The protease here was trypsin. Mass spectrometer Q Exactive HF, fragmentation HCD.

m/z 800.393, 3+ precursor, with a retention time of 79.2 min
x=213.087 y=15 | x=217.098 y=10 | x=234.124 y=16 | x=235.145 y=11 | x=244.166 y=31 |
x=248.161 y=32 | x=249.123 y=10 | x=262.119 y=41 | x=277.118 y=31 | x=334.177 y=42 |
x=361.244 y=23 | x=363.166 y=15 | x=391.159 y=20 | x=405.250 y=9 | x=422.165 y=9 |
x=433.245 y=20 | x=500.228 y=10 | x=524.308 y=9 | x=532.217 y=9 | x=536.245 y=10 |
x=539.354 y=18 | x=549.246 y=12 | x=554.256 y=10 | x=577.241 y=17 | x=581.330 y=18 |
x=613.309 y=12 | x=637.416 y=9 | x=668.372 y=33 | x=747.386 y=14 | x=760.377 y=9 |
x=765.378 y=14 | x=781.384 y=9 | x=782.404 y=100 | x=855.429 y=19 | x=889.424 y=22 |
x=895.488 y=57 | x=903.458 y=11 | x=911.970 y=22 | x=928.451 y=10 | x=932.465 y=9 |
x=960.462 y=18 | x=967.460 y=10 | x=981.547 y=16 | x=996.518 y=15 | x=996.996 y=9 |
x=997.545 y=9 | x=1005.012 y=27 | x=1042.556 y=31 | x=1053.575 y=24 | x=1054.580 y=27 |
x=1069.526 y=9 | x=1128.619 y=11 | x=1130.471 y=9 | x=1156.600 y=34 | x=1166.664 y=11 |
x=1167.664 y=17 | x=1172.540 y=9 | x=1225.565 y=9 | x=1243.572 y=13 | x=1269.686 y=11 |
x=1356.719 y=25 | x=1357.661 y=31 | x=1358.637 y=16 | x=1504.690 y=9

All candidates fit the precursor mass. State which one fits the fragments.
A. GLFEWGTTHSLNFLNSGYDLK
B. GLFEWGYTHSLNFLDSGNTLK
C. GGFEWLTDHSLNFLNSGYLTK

Option C.

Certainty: 99%
Ions assigned: 782.40 y7 | 895.49 y8 | 334.18 int. GYL | 262.12 b3 | 1156.60 y10 | 248.16 y2 | 1042.56 y9 | 277.12 int. FE | 1005.01 y17^2+ | 1356.72 y12 | 361.24 y3 | 911.97 y16^2+ | 391.16 b4 | 855.43 y15^2+ | 581.33 y5 | 577.24 b5 | 234.12 a3 | 363.17 a4 | 765.38 y7-17 | 747.39 y13^2+ | 1243.57 b11 | 549.25 a5 | 903.46 y16-17^2+ | 1269.69 y11 | 249.12 int. FE-28 | 422.17 int. NSGY | 1225.57 b11-18 | 781.38 y20^3+ | 1504.69 b13 | 524.31 y4 | 1069.53 y18^2+